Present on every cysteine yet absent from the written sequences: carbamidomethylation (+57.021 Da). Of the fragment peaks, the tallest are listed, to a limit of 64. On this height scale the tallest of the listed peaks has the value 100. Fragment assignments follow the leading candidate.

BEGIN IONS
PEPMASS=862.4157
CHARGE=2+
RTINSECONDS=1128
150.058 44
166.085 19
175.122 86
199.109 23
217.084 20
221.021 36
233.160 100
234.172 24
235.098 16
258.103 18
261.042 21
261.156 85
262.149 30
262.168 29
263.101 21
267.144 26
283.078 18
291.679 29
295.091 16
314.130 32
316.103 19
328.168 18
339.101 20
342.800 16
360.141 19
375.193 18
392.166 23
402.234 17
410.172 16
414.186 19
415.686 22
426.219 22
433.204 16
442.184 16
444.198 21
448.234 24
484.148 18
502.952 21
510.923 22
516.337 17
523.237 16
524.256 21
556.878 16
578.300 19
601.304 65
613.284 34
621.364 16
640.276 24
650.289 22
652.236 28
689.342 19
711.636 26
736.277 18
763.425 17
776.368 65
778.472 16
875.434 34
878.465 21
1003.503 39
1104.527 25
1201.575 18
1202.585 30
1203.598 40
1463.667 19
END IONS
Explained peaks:
m/z 448.234: y3 +CRI
m/z 776.368: y6 +AEQ
m/z 875.434: y7 +V
m/z 1003.503: y8 +Q
m/z 1104.527: y9 +T
m/z 1201.575: y10 +P
m/z 601.304: y10++
m/z 1463.667: y12 +FD
m/z 261.156: b2 +LF
m/z 650.289: y11-NH3++
m/z 233.160: a2
m/z 314.130: internal-DPT
m/z 410.172: internal-FFD
Assignment: LFFDPTQVAEQCRI
Certainty: 99%
Mass error: -13.4 ppm
Matched intensity: 32%
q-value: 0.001
Neutral mass: 1722.817 Da
Order not shown by the fragments: L1-F2, F3-D4, A9-Q11, C12-I14

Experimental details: Proteins were subjected to digestion with trypsin.